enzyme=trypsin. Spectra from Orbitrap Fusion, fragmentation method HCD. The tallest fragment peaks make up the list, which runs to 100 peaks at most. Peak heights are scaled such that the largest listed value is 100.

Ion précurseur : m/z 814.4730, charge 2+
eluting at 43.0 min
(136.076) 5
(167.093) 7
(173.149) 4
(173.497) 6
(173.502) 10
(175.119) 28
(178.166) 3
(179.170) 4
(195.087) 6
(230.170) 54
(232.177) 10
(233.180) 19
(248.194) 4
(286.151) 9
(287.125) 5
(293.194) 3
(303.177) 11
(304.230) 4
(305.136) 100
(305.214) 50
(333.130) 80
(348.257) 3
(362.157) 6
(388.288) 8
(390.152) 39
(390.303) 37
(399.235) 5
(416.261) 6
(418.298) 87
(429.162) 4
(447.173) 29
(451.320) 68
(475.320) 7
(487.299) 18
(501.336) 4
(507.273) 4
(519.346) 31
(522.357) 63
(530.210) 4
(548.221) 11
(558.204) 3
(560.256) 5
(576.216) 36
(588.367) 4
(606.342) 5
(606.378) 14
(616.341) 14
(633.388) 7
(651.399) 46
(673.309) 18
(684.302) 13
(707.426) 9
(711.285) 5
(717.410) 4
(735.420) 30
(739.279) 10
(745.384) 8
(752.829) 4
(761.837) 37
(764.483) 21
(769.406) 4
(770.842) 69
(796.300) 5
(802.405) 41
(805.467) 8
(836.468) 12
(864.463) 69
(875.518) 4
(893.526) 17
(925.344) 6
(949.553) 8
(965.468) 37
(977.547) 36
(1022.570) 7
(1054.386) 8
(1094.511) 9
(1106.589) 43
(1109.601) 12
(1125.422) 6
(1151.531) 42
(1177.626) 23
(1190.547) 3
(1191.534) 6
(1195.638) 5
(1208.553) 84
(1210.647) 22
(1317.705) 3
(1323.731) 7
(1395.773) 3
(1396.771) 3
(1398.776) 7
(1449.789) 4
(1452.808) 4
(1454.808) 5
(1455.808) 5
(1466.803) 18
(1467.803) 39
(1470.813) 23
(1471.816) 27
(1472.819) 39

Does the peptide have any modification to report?
Yes, the peptide bears a TMTpro tag on the N-terminus and a TMTpro tag on K9.

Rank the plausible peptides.
[+304.2071]-LTSEEIEAK[+304.2071], almost certain, 99%

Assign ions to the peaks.
- 451.320: y1 +K[+304.2071]
- 522.357: y2 +A
- 651.399: y3 +E
- 764.483: y4 +I
- 893.526: y5 +E
- 1022.570: y6 +E
- 1109.601: y7 +S
- 1210.647: y8 +T
- 418.298: b1 +[+304.2071]-L
- 519.346: b2 +T
- 606.378: b3 +S
- 735.420: b4 +E
- 864.463: b5 +E
- 977.547: b6 +I
- 1106.589: b7 +E
- 1177.626: b8 +A
- 633.388: y3-H2O
- 875.518: y5-H2O
- 501.336: b2-H2O
- 588.367: b3-H2O
- 717.410: b4-H2O
- 390.303: a1
- 707.426: a4
- 836.468: a5
- 949.553: a6
- 805.467: p-H2O^2
- 447.173: int. TSEE
- 305.214: tag ion